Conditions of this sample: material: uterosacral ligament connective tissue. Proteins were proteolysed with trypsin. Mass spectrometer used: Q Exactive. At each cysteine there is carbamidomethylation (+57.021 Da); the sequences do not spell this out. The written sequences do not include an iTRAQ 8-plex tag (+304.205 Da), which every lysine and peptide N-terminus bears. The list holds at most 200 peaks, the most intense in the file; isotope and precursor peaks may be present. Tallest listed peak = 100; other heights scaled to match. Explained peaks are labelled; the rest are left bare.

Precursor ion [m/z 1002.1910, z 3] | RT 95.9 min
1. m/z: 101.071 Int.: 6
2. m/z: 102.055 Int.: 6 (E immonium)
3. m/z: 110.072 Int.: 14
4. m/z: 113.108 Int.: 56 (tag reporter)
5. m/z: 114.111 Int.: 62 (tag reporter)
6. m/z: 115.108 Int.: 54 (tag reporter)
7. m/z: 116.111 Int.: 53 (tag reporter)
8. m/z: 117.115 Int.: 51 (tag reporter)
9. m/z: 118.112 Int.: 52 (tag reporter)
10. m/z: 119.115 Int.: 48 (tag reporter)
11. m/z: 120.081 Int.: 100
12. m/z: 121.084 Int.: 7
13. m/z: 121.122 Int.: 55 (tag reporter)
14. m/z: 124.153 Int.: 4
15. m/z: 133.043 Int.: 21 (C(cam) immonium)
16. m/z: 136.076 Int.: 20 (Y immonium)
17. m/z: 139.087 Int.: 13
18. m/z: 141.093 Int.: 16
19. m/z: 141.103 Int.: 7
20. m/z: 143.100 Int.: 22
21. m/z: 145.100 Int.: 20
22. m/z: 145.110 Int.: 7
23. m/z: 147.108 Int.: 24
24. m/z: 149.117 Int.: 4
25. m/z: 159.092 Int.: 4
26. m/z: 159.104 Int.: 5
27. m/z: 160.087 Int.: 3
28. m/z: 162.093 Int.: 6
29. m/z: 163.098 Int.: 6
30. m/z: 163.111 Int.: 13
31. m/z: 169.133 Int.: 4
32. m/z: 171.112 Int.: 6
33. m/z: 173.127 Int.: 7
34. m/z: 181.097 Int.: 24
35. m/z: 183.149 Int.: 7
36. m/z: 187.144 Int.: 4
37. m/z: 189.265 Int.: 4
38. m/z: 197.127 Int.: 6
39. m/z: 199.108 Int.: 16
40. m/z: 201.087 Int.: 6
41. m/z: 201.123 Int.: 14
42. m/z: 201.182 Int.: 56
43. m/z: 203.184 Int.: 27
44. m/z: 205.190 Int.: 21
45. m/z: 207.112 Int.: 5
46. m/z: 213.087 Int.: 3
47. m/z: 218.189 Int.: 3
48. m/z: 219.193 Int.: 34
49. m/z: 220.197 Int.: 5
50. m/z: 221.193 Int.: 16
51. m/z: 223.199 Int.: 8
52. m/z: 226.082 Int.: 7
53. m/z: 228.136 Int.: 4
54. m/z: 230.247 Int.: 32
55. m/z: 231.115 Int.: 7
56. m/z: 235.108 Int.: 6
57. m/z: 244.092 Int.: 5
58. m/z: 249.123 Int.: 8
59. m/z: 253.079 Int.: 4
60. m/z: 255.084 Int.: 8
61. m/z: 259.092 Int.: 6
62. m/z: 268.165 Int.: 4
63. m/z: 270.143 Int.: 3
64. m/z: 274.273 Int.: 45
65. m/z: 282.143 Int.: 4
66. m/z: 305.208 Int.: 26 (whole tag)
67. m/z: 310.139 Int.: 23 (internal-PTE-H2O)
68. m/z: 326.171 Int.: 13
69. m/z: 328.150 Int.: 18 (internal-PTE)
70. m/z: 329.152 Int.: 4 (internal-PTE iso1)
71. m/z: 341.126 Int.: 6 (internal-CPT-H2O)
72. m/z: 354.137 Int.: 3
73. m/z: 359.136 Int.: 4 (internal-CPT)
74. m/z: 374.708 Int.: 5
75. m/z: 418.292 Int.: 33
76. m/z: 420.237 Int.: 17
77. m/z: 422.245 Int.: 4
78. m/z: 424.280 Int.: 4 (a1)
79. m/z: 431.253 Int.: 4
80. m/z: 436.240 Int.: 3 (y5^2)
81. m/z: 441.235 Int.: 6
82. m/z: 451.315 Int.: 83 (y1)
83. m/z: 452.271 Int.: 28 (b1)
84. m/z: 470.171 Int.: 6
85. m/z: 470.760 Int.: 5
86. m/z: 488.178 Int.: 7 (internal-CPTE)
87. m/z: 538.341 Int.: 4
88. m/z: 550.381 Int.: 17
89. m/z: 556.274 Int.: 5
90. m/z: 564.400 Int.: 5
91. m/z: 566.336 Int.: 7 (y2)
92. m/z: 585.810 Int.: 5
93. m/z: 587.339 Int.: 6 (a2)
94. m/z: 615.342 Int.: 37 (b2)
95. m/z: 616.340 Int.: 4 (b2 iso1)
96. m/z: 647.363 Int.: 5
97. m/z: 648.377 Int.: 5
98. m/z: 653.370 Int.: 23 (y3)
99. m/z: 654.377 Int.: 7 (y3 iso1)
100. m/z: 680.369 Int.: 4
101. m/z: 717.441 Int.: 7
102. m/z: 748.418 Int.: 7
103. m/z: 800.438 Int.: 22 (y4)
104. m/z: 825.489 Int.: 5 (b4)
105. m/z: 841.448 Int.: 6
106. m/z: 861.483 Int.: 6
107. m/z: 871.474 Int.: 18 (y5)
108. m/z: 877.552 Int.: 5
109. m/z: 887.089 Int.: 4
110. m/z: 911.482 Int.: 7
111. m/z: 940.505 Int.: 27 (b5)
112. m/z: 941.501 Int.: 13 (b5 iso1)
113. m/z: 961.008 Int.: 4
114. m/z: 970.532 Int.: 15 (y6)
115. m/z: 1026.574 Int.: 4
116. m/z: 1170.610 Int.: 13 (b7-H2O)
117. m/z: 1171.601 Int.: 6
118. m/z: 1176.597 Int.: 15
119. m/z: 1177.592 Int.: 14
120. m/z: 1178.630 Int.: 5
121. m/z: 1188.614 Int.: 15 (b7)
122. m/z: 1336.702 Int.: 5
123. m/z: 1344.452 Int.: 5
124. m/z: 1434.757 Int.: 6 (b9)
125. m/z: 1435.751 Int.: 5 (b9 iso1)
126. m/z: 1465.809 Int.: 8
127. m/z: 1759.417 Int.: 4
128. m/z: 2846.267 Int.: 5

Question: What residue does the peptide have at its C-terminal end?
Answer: It is lysine (K).

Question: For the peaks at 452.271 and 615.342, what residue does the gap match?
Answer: With a residue mass of 163.063, tyrosine (Y) matches the gap of 163.071.

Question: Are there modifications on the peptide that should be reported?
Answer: None to report.

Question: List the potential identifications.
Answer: FYPLDFTFVCPTEIVAFSDK
Confidence in the match: near certain

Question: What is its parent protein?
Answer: Thioredoxin-dependent peroxide reductase, mitochondrial (PRDX3, P30048), residues 99 to 118.

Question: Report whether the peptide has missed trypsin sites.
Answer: There are none.

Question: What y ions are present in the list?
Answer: y1, y2, y3, y4, y5 and y6.